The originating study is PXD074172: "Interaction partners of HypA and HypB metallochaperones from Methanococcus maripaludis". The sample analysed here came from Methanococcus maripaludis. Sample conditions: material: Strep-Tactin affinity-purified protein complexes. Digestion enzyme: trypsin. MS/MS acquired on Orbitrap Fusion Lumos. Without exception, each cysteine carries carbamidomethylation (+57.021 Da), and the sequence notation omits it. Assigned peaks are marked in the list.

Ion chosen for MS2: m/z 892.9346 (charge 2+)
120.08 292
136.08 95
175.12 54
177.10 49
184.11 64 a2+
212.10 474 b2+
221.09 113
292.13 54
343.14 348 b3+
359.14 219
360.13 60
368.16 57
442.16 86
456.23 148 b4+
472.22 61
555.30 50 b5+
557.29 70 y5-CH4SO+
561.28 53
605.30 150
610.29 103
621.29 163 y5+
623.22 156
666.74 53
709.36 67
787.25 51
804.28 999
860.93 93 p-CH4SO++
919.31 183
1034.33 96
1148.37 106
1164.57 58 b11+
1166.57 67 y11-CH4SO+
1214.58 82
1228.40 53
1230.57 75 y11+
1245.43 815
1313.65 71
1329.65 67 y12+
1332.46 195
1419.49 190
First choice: [Delta:H(2)C(2)]-ANMIVASTHNVPTM[Oxidation]EK (35%); alternatively something else (65%)
Measured neutral mass: 1783.855 Da